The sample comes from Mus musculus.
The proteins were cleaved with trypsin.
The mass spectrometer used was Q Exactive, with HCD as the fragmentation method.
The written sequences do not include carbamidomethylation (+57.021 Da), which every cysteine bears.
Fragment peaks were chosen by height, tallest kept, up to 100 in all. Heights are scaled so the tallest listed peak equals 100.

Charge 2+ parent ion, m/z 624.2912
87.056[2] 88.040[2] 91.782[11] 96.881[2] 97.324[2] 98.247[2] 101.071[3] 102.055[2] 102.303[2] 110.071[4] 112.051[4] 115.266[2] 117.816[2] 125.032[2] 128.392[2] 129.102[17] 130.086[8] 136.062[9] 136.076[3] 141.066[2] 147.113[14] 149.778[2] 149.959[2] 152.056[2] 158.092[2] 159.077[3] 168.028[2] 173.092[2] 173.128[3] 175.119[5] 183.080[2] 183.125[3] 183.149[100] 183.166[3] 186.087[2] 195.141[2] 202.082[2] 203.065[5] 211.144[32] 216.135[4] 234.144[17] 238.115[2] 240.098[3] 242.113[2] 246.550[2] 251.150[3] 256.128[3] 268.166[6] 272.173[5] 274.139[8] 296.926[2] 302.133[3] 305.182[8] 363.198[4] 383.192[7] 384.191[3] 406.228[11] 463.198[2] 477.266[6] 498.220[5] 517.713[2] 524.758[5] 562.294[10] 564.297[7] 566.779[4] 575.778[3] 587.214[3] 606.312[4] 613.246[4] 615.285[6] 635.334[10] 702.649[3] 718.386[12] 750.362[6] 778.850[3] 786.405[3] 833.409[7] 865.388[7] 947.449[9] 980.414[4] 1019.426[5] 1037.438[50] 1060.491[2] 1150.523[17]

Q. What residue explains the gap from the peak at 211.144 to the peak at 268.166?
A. The two peaks differ by 57.022; this matches glycine (G), residue mass 57.021.

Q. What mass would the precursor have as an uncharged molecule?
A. The neutral mass is 1246.568 Da, from (m/z − 1.00728) × 2.

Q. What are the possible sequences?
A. PLGDDDASATASK [0.99]

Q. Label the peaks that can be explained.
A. 147.113 is y1, 234.144 is y2, 305.182 is y3, 406.228 is y4, 477.266 is y5, 564.297 is y6, 635.334 is y7, 750.362 is y8, 865.388 is y9, 980.414 is y10, 1037.438 is y11, 1150.523 is y12, 211.144 is b2, 268.166 is b3, 383.192 is b4, 498.220 is b5, 613.246 is b6, 129.102 is y1-H2O, 130.086 is y1-NH3, 216.135 is y2-H2O, 274.139 is y6-NH3 2+, 1019.426 is y11-H2O, 183.149 is a2, 615.285 is parent-H2O 2+, 141.066 is AS-H2O internal, 159.077 is AS internal, 173.092 is AT internal, 88.040 is immonium D

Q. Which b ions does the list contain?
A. b2, b3, b4, b5 and b6.

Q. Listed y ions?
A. y1, y2, y3, y4, y5, y6, y7, y8, y9, y10, y11 and y12.

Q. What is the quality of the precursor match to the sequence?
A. Using the theoretical m/z of 624.2911, one obtains an error of +0.1 ppm.